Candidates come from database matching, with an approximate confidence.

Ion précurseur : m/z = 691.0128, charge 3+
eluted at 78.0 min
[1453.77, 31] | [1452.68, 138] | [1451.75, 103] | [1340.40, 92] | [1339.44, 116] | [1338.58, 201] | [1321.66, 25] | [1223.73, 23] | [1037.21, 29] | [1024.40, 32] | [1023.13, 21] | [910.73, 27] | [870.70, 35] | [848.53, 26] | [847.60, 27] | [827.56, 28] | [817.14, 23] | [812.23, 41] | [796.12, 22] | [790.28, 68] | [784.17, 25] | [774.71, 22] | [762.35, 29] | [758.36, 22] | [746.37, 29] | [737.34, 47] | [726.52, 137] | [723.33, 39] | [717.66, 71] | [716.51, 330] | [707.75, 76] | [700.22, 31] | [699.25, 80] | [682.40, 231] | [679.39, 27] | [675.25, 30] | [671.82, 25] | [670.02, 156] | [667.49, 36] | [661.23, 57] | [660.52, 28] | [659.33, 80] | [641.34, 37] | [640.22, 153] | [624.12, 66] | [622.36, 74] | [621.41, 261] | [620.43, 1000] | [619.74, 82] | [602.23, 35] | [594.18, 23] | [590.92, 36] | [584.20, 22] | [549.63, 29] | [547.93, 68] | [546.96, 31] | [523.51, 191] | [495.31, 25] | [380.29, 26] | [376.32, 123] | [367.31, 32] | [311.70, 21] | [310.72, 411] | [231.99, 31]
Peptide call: TLYDFPGNDAEDLPFK(tmt)
How sure: 99%
Theoretical neutral mass: 2070.0149 Da | Share of listed intensity explained: 63%
Ion assignments: {"y3+": 620.43, "y3++": 310.72, "y11++": 716.51, "y3+ iso1": 621.41, "b12+": 1338.58, "y2+": 523.51, "b12++": 670.02, "b5+": 640.22, "b13++": 726.52, "y1+": 376.32, "b12+ iso1": 1339.44, "b13+": 1451.75, "y10-NH3++ or y10-H2O++": 659.33, "b10++": 547.93, "b6+": 737.34, "b5+ iso1": 641.34, "y4++": 367.31, "y13++": 847.60}

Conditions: Organisms in this study: Homo sapiens and Mus musculus. Proteins were digested with trypsin. Precursors were fragmented using CID. Fragment m/z values are accurate only to about 0.5.